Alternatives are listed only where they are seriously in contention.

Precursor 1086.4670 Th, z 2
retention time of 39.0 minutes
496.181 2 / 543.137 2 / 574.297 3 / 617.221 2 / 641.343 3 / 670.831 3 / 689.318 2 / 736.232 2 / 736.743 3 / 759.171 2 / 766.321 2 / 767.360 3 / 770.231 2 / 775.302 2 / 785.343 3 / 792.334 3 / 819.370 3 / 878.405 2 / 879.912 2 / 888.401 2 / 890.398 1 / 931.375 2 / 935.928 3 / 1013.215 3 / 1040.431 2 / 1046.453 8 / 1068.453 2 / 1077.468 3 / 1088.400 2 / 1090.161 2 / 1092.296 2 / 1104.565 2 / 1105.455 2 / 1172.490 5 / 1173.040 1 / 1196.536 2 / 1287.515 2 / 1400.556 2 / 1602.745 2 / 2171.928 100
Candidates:
* WDDPGTSAFQAGSYDSPGWK: very likely
Mods: none | Elemental formula: C98H130N24O33 | Backbone bonds with an ion: 5 of 19 | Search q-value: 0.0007 | Protein: DNA 3'-5' helicase (uvrD, A0A0H3C7U0) | Protein positions: 692-711 | Precursor neutral mass: 2170.919 Da
Identified fragments:
496.181 2 b4-H2O / 543.137 2 unassigned / 574.297 3 y5 / 617.221 2 unassigned / 641.343 3 unassigned / 670.831 3 unassigned / 689.318 2 y6 / 736.232 2 unassigned / 736.743 3 unassigned / 759.171 2 unassigned / 766.321 2 unassigned / 767.360 3 unassigned / 770.231 2 unassigned / 775.302 2 unassigned / 785.343 3 unassigned / 792.334 3 unassigned / 819.370 3 unassigned / 878.405 2 y17^2+ / 879.912 2 unassigned / 888.401 2 unassigned / 890.398 1 unassigned / 931.375 2 unassigned / 935.928 3 y18^2+ / 1013.215 3 unassigned / 1040.431 2 unassigned / 1046.453 8 unassigned / 1068.453 2 unassigned / 1077.468 3 precursor-H2O^2+ / 1088.400 2 unassigned / 1090.161 2 unassigned / 1092.296 2 unassigned / 1104.565 2 unassigned / 1105.455 2 b10 / 1172.490 5 unassigned / 1173.040 1 unassigned / 1196.536 2 unassigned / 1287.515 2 unassigned / 1400.556 2 unassigned / 1602.745 2 unassigned / 2171.928 100 precursor

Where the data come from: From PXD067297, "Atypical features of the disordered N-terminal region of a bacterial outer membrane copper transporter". This sample is of Caulobacter vibrioides NA1000 origin. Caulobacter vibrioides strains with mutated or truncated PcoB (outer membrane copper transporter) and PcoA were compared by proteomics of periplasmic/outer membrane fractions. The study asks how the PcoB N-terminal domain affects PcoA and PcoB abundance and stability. Conditions of this sample: strain: NA1000; medium: PYE. Enzyme: trypsin. The data come from timsTOF Pro.